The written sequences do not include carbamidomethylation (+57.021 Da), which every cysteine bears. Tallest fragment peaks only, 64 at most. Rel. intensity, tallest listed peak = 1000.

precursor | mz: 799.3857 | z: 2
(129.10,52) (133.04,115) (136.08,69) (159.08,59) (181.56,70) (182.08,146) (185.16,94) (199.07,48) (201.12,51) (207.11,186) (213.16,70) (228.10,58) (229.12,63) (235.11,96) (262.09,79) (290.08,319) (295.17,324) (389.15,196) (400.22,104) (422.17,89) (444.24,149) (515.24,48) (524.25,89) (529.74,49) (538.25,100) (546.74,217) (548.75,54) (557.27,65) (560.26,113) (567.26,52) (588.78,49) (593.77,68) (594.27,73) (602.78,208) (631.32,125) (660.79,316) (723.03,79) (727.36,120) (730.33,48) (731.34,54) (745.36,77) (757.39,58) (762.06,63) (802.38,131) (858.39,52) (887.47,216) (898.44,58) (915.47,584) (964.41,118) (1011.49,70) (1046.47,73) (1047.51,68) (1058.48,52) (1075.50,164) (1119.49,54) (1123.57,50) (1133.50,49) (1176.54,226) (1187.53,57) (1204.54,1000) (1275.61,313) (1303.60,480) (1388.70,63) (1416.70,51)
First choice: ASSTQRNGICEVLY - high, 99%
Mods: only the fixed ones | Calculated monoisotopic mass: 1596.7566 Da | Mass error: +0.2 ppm | Share of listed intensity explained: 70% | Bond coverage: 10 of 13 | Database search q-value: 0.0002 | Protein match: AP-3 complex subunit delta-1 (AP3D1, O14617) | Taxon: Homo sapiens | Observed mass: 1596.757 Da | Order taken from the database: A1-S2, S3-Q5
Peak identities:
y1	182.08
y2	295.17
y9	1123.57
b2	159.08
b6	631.32
b7	745.36
b8	802.38
b9	915.47
b10	1075.50
b10^2	538.25
b11	1204.54
b11^2	602.78
b12	1303.60
b13	1416.70
b3-H2O	228.10
b7-H2O	727.36
b9-NH3	898.44
b10-NH3	1058.48
b10-NH3^2	529.74
b11-NH3	1187.53
b11-H2O^2	593.77
b11-NH3^2	594.27
a9	887.47
a10	1047.51
a11	1176.54
a12	1275.61
a13	1388.70
int VL-CO	185.16
int EV-CO	201.12
int VL	213.16
int EV	229.12
int CE-CO	262.09
int CE	290.08
int CEV	389.15
imm C(cam)	133.04
imm Y	136.08

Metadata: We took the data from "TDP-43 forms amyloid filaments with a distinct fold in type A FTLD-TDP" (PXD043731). Sample source (organism): Homo sapiens. Digest: chymotrypsin. How were the spectra acquired? On Orbitrap Eclipse, using HCD.